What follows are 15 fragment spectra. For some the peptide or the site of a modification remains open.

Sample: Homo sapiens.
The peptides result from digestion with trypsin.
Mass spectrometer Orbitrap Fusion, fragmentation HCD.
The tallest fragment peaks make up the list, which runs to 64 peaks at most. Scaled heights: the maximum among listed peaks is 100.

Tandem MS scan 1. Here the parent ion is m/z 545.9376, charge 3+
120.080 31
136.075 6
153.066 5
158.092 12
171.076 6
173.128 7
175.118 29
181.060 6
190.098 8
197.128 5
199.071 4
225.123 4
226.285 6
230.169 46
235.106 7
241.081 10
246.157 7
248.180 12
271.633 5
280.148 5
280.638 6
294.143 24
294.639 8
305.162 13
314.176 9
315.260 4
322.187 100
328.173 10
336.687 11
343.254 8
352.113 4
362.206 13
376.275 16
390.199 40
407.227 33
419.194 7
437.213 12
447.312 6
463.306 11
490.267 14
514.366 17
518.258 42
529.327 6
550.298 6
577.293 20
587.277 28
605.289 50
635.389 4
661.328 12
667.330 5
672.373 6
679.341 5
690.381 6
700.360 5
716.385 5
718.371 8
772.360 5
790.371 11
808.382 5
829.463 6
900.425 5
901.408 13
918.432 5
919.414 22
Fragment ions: nothing assigned
Leading candidate: none found
Neutral mass: 1634.791 Da

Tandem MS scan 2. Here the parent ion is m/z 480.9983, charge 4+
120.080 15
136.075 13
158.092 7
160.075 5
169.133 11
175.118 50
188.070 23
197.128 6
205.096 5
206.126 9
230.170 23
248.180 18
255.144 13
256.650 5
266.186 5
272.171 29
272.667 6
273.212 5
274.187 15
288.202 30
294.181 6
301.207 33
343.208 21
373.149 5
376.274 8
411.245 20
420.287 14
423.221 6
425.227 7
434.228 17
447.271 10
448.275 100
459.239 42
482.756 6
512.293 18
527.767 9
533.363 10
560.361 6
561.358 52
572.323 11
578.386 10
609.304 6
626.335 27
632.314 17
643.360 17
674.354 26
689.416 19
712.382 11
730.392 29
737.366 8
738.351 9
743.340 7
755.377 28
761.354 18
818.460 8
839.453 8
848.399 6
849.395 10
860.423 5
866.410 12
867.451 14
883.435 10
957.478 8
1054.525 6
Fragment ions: 175.118 = y1 +R, 272.171 = y2 +P, 343.208 = y3 +A, 632.314 = y6 +GS[Dehydrated]Y, 761.354 = y7 +E, 860.423 = y8 +V, 957.478 = y9 +P, 1054.525 = y10 +P, 527.767 = y10²⁺, 459.239 = b2 +[TMT6plex]-ND, 572.323 = b3 +I, 643.360 = b4 +A, 730.392 = b5 +S, 867.451 = b6 +H, 434.228 = b6²⁺, 482.756 = b7²⁺ +P, 158.092 = y1-NH3, 255.144 = y2-NH3, 743.340 = y7-H2O, 626.335 = b4-NH3, 712.382 = b5-H2O, 425.227 = b6-H2O²⁺, 839.453 = a6, 294.181 = int PPV, 423.221 = int PPVE, 136.075 = imm. Y, 230.170 = tag ion
Leading candidate: [TMT6plex]-NDIASHPPVEGS[Dehydrated]YAPR
P(correct): 0.85
Precursor mass error: -2.7 ppm; Cleavages seen: 12 of 15; Protein's organism: Homo sapiens; Neutral mass: 1919.964 Da

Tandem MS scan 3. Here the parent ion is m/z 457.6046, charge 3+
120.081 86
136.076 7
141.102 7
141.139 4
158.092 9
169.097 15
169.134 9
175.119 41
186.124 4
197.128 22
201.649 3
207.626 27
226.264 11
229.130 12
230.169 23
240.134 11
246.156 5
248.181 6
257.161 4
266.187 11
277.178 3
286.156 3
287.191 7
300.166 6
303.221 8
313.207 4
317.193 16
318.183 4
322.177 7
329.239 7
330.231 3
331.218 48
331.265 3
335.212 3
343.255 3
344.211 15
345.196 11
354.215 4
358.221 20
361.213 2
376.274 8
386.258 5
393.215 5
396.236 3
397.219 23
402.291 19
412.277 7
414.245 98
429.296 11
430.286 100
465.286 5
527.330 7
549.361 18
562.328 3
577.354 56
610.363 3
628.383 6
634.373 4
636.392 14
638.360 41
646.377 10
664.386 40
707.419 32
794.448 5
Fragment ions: 175.119 = y1 +R, 246.156 = y2 +A, 317.193 = y3 +A, 414.245 = y4 +P, 207.626 = y4²⁺, 527.330 = y5 +L, 610.363 = y6 +T[Dehydrated], 707.419 = y7 +P, 354.215 = y7²⁺, 794.448 = y8 +S, 331.218 = b1 +[TMT6plex]-T, 430.286 = b2 +V, 577.354 = b3 +F, 664.386 = b4 +S, 158.092 = y1-NH3, 229.130 = y2-NH3, 300.166 = y3-NH3, 396.236 = y4-H2O, 397.219 = y4-NH3, 412.277 = b2-H2O, 646.377 = b4-H2O, 303.221 = a1, 402.291 = a2, 549.361 = a3, 636.392 = a4, 141.102 = int PA-CO, 169.097 = int PA, 169.134 = int T[Dehydrated]L-CO, 197.128 = int T[Dehydrated]L, 240.134 = int PAA, 120.081 = imm. F, 230.169 = tag ion
Leading candidate: [TMT6plex]-TVFSPT[Dehydrated]LPAAR
P(correct): 0.85
Precursor mass error: -0.1 ppm; Cleavages seen: 10 of 10; Protein's organism: Homo sapiens; Neutral mass: 1369.792 Da

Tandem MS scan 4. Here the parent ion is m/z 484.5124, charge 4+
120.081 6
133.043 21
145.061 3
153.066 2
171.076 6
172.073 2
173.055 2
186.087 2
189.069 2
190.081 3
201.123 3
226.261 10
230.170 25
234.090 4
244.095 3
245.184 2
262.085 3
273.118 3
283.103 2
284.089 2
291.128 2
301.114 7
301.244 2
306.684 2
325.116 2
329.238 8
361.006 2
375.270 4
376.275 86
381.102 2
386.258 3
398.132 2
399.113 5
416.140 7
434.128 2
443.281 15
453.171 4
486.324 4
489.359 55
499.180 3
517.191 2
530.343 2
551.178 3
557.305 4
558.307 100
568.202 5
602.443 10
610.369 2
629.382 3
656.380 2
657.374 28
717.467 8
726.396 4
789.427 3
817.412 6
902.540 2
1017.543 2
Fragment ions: 376.275 = y1 +K[TMT6plex], 489.359 = y2 +I, 245.184 = y2²⁺, 602.443 = y3 +L, 717.467 = y4 +D, 329.238 = b1 +[TMT6plex]-V, 443.281 = b2 +N, 558.307 = b3 +D, 657.374 = b4 +V, 817.412 = b5 +C[Carbamidomethyl], 301.244 = a1, 629.382 = a4, 145.061 = int N[Deamidated]G-CO, 173.055 = int N[Deamidated]G, 186.087 = int GQ, 234.090 = int C[Carbamidomethyl]T-CO, 262.085 = int C[Carbamidomethyl]T, 301.114 = int N[Deamidated]GQ, 416.140 = int N[Deamidated]GQD, 133.043 = imm. C(cam), 230.170 = tag ion
Leading candidate: [TMT6plex]-VNDVC[Carbamidomethyl]TN[Deamidated]GQDLIK[TMT6plex]
P(correct): 0.85
Precursor mass error: +1.0 ppm; Cleavages seen: 9 of 12; Protein's organism: Homo sapiens; Neutral mass: 1934.020 Da

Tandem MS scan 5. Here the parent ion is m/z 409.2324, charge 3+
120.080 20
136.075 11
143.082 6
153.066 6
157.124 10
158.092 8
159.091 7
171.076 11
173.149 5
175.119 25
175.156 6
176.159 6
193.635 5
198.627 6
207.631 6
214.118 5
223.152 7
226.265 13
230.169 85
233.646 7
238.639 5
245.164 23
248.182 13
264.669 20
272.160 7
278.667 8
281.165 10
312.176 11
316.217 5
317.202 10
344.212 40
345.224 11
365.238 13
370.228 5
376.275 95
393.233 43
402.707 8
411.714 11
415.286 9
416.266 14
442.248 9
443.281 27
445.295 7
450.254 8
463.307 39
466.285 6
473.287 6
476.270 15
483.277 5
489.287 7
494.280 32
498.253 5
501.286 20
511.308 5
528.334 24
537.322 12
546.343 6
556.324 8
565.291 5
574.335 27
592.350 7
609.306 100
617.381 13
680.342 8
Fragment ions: 376.275 = y1 +K[TMT6plex], 463.307 = y2 +S, 546.343 = y3 +T[Dehydrated], 617.381 = y4 +A, 393.233 = b1 +[TMT6plex]-Y, 494.280 = b2 +T, 609.306 = b3 +D, 680.342 = b4 +A, 445.295 = y2-H2O, 223.152 = y2-H2O²⁺, 528.334 = y3-H2O, 264.669 = y3-H2O²⁺, 476.270 = b2-H2O, 365.238 = a1, 466.285 = a2, 143.082 = int T[Dehydrated]S-CO, 153.066 = int T[Dehydrated]S-H2O, 171.076 = int T[Dehydrated]S, 136.075 = imm. Y, 230.169 = tag ion
Leading candidate: [TMT6plex]-YTDAT[Dehydrated]SK[TMT6plex]
P(correct): 0.85
Precursor mass error: -0.2 ppm; Cleavages seen: 6 of 6; Protein's organism: Homo sapiens; Neutral mass: 1224.675 Da

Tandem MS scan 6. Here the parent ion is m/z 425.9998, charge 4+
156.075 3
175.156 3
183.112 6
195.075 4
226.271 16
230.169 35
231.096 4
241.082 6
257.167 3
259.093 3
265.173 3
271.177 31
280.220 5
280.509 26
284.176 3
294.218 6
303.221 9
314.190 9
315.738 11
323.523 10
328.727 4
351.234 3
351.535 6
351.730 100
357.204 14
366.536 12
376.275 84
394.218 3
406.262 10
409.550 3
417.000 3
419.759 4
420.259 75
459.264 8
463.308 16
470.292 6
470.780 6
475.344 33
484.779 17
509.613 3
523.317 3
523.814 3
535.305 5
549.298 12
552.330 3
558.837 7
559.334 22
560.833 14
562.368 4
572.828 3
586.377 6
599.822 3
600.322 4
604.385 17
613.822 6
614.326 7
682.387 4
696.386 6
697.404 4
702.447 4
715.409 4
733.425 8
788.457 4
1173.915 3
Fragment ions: 376.275 = y1 +K[TMT6plex], 475.344 = y2 +V, 604.385 = y3 +E, 733.425 = y4 +E, 294.218 = b1²⁺ +[TMT6plex]-K[TMT6plex], 702.447 = b2 +N[Deamidated], 351.730 = b2²⁺, 420.259 = b3²⁺ +H, 280.509 = b3³⁺, 484.779 = b4²⁺ +E, 323.523 = b4³⁺, 549.298 = b5²⁺ +E, 366.536 = b5³⁺, 613.822 = b6²⁺ +E, 409.550 = b6³⁺, 586.377 = y3-H2O, 715.409 = y4-H2O, 231.096 = int EE-CO, 241.082 = int EE-H2O, 259.093 = int EE, 230.169 = tag ion, 614.326 = b6²⁺ isotope
Leading candidate: [TMT6plex]-K[TMT6plex]N[Deamidated]HEEEVK[TMT6plex]
P(correct): 0.99
Precursor mass error: -0.7 ppm; Cleavages seen: 7 of 7; Protein's organism: Homo sapiens; Neutral mass: 1699.970 Da

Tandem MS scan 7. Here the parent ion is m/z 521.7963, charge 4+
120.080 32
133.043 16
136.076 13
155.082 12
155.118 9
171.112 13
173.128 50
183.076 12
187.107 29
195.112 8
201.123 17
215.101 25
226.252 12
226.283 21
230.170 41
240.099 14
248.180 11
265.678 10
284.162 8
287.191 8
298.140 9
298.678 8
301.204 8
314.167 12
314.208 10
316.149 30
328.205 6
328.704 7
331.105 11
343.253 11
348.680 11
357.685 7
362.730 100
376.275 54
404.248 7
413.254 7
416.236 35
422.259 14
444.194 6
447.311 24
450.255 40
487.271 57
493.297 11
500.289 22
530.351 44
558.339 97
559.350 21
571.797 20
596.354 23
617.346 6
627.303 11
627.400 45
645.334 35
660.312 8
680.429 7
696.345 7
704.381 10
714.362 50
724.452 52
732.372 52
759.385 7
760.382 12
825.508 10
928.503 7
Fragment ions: 376.275 = y1 +K[TMT6plex], 447.311 = y2 +A, 530.351 = y3 +T[Dehydrated], 265.678 = y3²⁺, 627.400 = y4 +P, 314.208 = y4²⁺, 724.452 = y5 +P, 362.730 = y5²⁺, 825.508 = y6 +T, 413.254 = y6²⁺, 301.204 = b1 +[TMT6plex]-A, 416.236 = b2 +D, 487.271 = b3 +A, 645.334 = b5 +AS, 732.372 = b6 +S, 404.248 = y6-H2O²⁺, 714.362 = b6-H2O, 928.503 = b8-H2O, 617.346 = a5, 155.082 = int T[Dehydrated]A, 173.128 = int SL-CO, 187.107 = int VD-CO, 195.112 = int PP, 201.123 = int SL, 215.101 = int VD, 298.140 = int TVD-H2O, 314.167 = int VDV, 316.149 = int TVD, 230.170 = tag ion
Leading candidate: [TMT6plex]-ADAASSLTVDVTPPT[Dehydrated]AK[TMT6plex]
P(correct): 0.90
Precursor mass error: -0.3 ppm; Cleavages seen: 11 of 16; Protein's organism: Homo sapiens; Neutral mass: 2083.156 Da

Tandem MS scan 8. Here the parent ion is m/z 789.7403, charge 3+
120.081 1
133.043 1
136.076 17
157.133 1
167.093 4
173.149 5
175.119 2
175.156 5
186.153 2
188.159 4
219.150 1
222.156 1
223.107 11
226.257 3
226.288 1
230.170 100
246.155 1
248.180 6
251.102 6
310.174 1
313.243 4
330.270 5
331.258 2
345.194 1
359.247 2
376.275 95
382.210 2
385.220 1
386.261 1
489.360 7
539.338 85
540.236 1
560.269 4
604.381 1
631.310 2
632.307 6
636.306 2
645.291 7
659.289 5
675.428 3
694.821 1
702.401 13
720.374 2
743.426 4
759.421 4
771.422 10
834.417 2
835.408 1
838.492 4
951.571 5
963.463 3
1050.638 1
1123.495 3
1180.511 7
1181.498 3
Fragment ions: 376.275 = y1 +K[TMT6plex], 489.360 = y2 +I, 604.381 = y3 +D, 675.428 = y4 +A, 838.492 = y5 +Y, 951.571 = y6 +L, 1050.638 = y7 +V, 345.194 = b1 +[TMT6plex]-D, 720.374 = b3 +K[Succinyl]F, 834.417 = b4 +N, 963.463 = b5 +E, 1123.495 = b6 +C[Carbamidomethyl], 1180.511 = b7 +G, 659.289 = b8²⁺ +H, 359.247 = y1-NH3, 120.081 = imm. F, 133.043 = imm. C(cam), 136.076 = imm. Y, 230.170 = tag ion
Leading candidate: [TMT6plex]-DK[Succinyl]FNEC[Carbamidomethyl]GHVLYADIK[TMT6plex]
P(correct): 0.90
Precursor mass error: +0.4 ppm; Cleavages seen: 13 of 14; Protein's organism: Homo sapiens; Neutral mass: 2366.199 Da

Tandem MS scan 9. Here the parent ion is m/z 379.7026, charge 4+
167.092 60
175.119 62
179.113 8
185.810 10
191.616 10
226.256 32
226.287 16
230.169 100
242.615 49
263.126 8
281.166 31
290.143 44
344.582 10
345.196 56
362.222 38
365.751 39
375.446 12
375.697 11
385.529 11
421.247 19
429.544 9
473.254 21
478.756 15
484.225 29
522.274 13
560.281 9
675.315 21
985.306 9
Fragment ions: 175.119 = y1 +R, 290.143 = y2 +D, 484.225 = y3 +H[Carbamidomethyl], 242.615 = y3²⁺, 421.247 = y4²⁺ +K[TMT6plex], 281.166 = y4³⁺, 478.756 = y5²⁺ +D, 522.274 = y6²⁺ +S, 345.196 = b1 +[TMT6plex]-D, 473.254 = b2 +Q, 560.281 = b3 +S, 675.315 = b4 +D, 375.446 = precursor-NH3⁴⁺, 230.169 = tag ion, 375.697 = precursor-NH3⁴⁺ isotope
Leading candidate: [TMT6plex]-DQSDK[TMT6plex]H[Carbamidomethyl]DR
P(correct): 0.75
Neutral mass: 1514.781 Da

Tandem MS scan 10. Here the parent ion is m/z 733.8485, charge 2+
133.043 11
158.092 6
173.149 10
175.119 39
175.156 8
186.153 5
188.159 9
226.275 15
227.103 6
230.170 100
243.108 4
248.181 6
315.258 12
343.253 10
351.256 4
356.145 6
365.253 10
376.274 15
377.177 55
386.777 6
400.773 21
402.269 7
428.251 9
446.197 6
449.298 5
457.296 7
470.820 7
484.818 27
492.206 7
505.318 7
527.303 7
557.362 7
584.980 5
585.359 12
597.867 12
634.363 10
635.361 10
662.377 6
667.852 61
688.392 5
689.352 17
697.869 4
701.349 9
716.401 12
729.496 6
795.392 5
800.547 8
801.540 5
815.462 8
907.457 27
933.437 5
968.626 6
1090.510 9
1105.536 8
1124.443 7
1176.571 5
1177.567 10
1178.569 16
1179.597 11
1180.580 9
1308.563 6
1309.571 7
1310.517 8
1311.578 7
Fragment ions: 175.119 = y1 +R, 377.177 = y3 +SD, 492.206 = y4 +N[Deamidated], 1124.443 = y9, 343.253 = b1 +[TMT6plex]-I, 457.296 = b2 +N, 585.359 = b3 +Q, 716.401 = b4 +M, 815.462 = b5 +V, 1090.510 = b7 +C[Carbamidomethyl]N[Deamidated], 1177.567 = b8 +S, 158.092 = y1-NH3, 315.258 = a1, 557.362 = a3, 133.043 = imm. C(cam), 230.170 = tag ion
Leading candidate: [TMT6plex]-INQMVC[Carbamidomethyl]N[Deamidated]SDR
P(correct): 0.99
Precursor mass error: -2.2 ppm; Cleavages seen: 9 of 9; Protein's organism: Homo sapiens; Neutral mass: 1465.682 Da

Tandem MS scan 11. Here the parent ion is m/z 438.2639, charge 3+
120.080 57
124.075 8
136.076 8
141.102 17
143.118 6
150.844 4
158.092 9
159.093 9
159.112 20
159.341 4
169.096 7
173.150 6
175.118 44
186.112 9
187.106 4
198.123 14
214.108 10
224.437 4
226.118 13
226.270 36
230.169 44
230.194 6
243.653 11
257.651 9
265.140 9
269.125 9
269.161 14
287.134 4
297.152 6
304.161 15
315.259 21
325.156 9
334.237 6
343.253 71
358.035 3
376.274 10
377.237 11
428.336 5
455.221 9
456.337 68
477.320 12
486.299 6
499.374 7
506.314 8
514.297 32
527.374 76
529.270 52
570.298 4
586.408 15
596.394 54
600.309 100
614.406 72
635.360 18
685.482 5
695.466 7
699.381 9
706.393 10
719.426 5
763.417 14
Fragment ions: 175.118 = y1 +R, 304.161 = y2 +E, 529.270 = y5 +GS[Dehydrated]V, 265.140 = y5²⁺, 600.309 = y6 +A, 699.381 = y7 +V, 343.253 = b1 +[TMT6plex]-L, 456.337 = b2 +I, 527.374 = b3 +A, 614.406 = b4 +S, 158.092 = y1-NH3, 287.134 = y2-NH3, 455.221 = y4-NH3, 596.394 = b4-H2O, 695.466 = b5-H2O, 315.259 = a1, 586.408 = a4, 141.102 = int S[Dehydrated]V-CO, 159.112 = int SV-CO, 169.096 = int S[Dehydrated]V, 187.106 = int SV, 226.118 = int GS[Dehydrated]V, 230.169 = tag ion
Leading candidate: [TMT6plex]-LIASVAGS[Dehydrated]VER
P(correct): 0.85
Precursor mass error: -1.1 ppm; Cleavages seen: 8 of 10; Protein's organism: Homo sapiens; Neutral mass: 1311.770 Da

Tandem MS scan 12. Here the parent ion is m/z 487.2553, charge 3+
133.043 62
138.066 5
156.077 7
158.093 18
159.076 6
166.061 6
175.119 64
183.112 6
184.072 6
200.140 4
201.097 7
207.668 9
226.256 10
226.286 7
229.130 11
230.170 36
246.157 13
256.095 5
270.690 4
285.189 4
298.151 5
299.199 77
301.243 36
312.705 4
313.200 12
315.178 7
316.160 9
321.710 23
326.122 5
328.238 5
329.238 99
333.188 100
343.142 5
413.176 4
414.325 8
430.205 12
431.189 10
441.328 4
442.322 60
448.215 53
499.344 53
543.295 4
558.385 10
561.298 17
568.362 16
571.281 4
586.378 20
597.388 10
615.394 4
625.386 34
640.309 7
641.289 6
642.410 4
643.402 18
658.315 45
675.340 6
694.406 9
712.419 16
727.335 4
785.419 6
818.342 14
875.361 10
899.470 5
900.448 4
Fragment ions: 175.119 = y1 +R, 246.157 = y2 +A, 333.188 = y3 +S, 448.215 = y4 +D, 561.298 = y5 +L, 675.340 = y6 +N, 329.238 = b1 +[TMT6plex]-V, 442.322 = b2 +I, 499.344 = b3 +G, 568.362 = b4 +S[Dehydrated], 625.386 = b5 +G, 785.419 = b6 +C[Carbamidomethyl], 158.093 = y1-NH3, 229.130 = y2-NH3, 315.178 = y3-H2O, 316.160 = y3-NH3, 430.205 = y4-H2O, 431.189 = y4-NH3, 658.315 = y6-NH3, 818.342 = y7-NH3, 875.361 = y8-NH3, 301.243 = a1, 414.325 = a2, 597.388 = a5, 159.076 = int SA, 166.061 = int GS[Dehydrated]G-H2O, 184.072 = int GS[Dehydrated]G, 133.043 = imm. C(cam), 230.170 = tag ion
Leading candidate: [TMT6plex]-VIGS[Dehydrated]GC[Carbamidomethyl]NLDSAR
P(correct): 0.80
Neutral mass: 1458.744 Da

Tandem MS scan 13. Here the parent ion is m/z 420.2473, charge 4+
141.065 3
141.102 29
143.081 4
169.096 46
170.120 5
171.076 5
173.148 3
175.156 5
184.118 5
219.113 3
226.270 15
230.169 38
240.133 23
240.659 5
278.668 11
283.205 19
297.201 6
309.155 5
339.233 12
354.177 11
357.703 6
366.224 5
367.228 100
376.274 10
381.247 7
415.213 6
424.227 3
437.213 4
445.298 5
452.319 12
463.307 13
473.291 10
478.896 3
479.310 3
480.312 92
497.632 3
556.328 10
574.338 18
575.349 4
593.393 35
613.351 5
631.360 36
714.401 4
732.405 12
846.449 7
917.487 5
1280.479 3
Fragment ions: 376.274 = y1 +K[TMT6plex], 463.307 = y2 +S, 574.338 = y3 +E[Dehydrated], 631.360 = y4 +G, 732.405 = y5 +T, 846.449 = y6 +N, 917.487 = y7 +A, 367.228 = b1 +[TMT6plex]-H, 184.118 = b1²⁺, 480.312 = b2 +L, 240.659 = b2²⁺, 593.393 = b3 +I, 297.201 = b3²⁺, 381.247 = b5²⁺ +PA, 445.298 = y2-H2O, 556.328 = y3-H2O, 278.668 = y3-H2O²⁺, 613.351 = y4-H2O, 714.401 = y5-H2O, 357.703 = y5-H2O²⁺, 415.213 = y6-NH3²⁺, 339.233 = a1, 452.319 = a2, 141.102 = int PA-CO, 143.081 = int AA, 169.096 = int PA, 240.133 = int PAA, 354.177 = int PAAN, 230.169 = tag ion
Leading candidate: [TMT6plex]-HLIPAANTGE[Dehydrated]SK[TMT6plex]
P(correct): 0.85
Alternative assignments: [TMT6plex]-HLIPAANTGES[Dehydrated]K[TMT6plex], 0.05
The doubt is over which residue is modified.
Precursor mass error: -0.9 ppm; Cleavages seen: 10 of 11; Protein's organism: Homo sapiens; Neutral mass: 1676.960 Da

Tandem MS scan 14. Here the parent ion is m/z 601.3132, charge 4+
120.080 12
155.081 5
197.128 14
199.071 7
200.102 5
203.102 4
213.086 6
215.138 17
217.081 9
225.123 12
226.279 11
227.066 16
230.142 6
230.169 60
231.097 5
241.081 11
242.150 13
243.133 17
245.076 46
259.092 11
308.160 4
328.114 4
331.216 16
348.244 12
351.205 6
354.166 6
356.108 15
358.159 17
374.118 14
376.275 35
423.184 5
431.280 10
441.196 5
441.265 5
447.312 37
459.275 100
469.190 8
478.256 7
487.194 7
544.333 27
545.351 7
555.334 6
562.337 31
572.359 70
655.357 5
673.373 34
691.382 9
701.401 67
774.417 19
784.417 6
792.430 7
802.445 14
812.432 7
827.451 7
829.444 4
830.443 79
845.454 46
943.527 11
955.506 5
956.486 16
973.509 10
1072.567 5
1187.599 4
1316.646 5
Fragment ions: nothing assigned
Leading candidate: unidentified
Neutral mass: 2401.224 Da

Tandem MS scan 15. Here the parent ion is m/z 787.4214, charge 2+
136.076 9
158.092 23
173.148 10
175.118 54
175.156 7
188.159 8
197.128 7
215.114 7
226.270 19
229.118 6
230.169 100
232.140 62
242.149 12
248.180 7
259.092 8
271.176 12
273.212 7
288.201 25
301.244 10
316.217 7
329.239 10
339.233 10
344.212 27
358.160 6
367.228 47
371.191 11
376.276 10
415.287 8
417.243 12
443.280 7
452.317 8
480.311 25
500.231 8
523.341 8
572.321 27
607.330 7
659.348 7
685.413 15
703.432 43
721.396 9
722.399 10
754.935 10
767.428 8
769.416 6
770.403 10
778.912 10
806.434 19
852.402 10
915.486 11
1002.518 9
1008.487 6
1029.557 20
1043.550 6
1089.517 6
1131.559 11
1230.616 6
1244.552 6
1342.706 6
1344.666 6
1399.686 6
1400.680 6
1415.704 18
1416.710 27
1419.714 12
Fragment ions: 175.118 = y1 +R, 232.140 = y2 +G, 659.348 = y6, 1002.518 = y9 +ITE, 1131.559 = y10 +E, 1230.616 = y11 +V, 344.212 = b1 +[TMT6plex]-N, 443.280 = b2 +V, 572.321 = b3 +E, 685.413 = b4 +I, 915.486 = b6 +TE, 1043.550 = b7 +Q, 1342.706 = b10 +LAN[Deamidated], 158.092 = y1-NH3, 215.114 = y2-NH3, 769.416 = b5-NH3, 316.217 = a1, 415.287 = a2, 778.912 = precursor-NH3²⁺, 371.191 = int EQL, 230.169 = tag ion
Leading candidate: [TMT6plex]-NVEITEQLAN[Deamidated]GR
P(correct): 0.99
Precursor mass error: -1.8 ppm; Cleavages seen: 8 of 11; Protein's organism: Homo sapiens; Neutral mass: 1572.828 Da